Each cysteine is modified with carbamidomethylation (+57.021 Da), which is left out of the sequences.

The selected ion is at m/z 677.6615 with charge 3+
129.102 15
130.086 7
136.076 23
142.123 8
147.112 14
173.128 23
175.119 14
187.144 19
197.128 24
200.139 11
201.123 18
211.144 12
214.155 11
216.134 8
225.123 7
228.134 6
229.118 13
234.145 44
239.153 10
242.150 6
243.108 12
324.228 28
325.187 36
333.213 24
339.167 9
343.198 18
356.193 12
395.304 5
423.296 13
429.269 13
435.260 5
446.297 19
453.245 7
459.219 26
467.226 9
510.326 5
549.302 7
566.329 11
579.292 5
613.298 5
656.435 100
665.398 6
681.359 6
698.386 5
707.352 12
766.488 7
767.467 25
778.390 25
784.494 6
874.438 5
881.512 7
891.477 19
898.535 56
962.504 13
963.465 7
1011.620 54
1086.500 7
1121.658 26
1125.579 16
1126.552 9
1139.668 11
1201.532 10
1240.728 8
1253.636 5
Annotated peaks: 175.119 [y1 +R] | 874.438 [y8] | 201.123 [b2 +TV] | 1086.500 [y10-64] | 1201.532 [y11-64] | 510.326 [b5-18] | 173.128 [a2]
Top hit: TVLITTHDM[+15.9949]EEADVLGDR
Reliability: low, 60%
Not ruled out: something unlisted [low, 40%]
Precursor neutral mass: 2029.963 Da
Probable second peptide in the scan: ITQLNQPLLVSK [z=2] - 147.112 [y1] | 234.145 [y2] | 333.213 [y3] | 343.198 [b3] | 446.297 [y4] | 656.435 [y6] | 698.386 [b6] | 784.494 [y7] | 898.535 [y8] | 1011.620 [y9] | 1240.728 [y11]

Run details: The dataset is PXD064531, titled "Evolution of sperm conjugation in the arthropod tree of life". Sample conditions: organism: Cuerna striata; material: spermatostyles (pooled from several males); extract: SDS-PAGE gel slice, in-gel tryptic digest; fraction: gel slice 2. The digest was prepared with trypsin. Mass spectrometer used: Orbitrap Fusion Lumos.